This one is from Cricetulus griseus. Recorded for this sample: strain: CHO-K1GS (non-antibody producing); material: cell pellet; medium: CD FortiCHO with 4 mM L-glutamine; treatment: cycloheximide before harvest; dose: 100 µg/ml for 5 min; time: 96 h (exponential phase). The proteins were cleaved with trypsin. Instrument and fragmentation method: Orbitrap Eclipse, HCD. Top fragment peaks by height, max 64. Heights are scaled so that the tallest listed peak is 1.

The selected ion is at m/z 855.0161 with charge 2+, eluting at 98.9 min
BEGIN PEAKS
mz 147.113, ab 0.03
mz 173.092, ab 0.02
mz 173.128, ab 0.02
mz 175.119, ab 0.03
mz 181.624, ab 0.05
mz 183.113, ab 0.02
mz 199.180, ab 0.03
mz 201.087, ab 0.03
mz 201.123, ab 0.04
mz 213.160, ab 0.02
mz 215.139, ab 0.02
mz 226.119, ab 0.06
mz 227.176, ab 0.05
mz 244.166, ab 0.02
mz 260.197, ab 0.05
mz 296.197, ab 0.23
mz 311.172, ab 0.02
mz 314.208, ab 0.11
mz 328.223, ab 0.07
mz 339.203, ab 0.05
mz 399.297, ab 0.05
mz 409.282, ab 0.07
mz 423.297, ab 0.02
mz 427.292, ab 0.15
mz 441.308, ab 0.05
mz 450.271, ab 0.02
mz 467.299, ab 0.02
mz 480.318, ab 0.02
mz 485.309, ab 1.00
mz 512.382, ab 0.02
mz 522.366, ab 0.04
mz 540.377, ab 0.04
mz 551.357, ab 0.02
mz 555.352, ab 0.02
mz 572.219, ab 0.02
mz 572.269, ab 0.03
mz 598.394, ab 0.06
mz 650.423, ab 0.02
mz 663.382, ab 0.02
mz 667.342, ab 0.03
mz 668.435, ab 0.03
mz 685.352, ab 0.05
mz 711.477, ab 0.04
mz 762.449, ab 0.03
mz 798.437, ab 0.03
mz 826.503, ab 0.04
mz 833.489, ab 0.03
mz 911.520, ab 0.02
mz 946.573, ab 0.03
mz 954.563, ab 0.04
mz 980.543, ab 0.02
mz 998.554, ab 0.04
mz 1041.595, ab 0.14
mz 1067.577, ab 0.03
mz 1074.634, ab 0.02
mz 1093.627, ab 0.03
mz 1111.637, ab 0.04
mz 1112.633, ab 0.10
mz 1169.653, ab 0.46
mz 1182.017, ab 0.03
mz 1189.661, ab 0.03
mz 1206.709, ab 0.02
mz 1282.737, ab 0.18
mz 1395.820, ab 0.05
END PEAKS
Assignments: y(1) 147.113 | a(2) 173.128 | b(2)-H2O 183.113 | int(IL-CO) 199.180 | b(2) 201.123 | int(TI) 215.139 | int(PQ) 226.119 | int(IL) 227.176 | y(2) 260.197 | b(3)-H2O 296.197 | b(3) 314.208 | int(TIL) 328.223 | int(IPQ) 339.203 | a(4) 399.297 | b(4)-H2O 409.282 | b(4) 427.292 | int(TILL) 441.308 | y(4)-H2O 467.299 | y(4) 485.309 | a(5) 512.382 | b(5)-H2O 522.366 | b(5) 540.377 | y(5) 598.394 | b(7)-H2O 650.423 | b(7) 668.435 | y(6) 711.477 | y(7) 826.503 | y(8) 954.563 | b(10)-H2O 980.543 | b(10) 998.554 | y(9) 1041.595 | b(11)-H2O 1093.627 | b(11) 1111.637 | y(10) 1112.633 | y(11) 1169.653 | b(12)-H2O 1206.709 | y(12) 1282.737 | y(13) 1395.820
Proposed sequence: VTILLGASQDLIPQLK
ID confidence: 99%
Chemical formula: C78H137N19O23
Calculated mass: 1708.0135 Da
Matched intensity: 84%
Backbone bonds with an ion: 13 of 15
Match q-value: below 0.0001
From protein: Catechol O-methyltransferase (Comt, G3HEP7)
Position in protein: 156-171
Taxon: Cricetulus griseus
Order not shown by the fragments: V1-T2, P13-Q14
Another precursor seems to contribute: EFNEDGALAVLQQFK/2 at m/z 854.93, with y(5) 663.382 | y(6) 762.449 | y(7) 833.489 | y(8) 946.573 | y(10) 1074.634 | y(11) 1189.661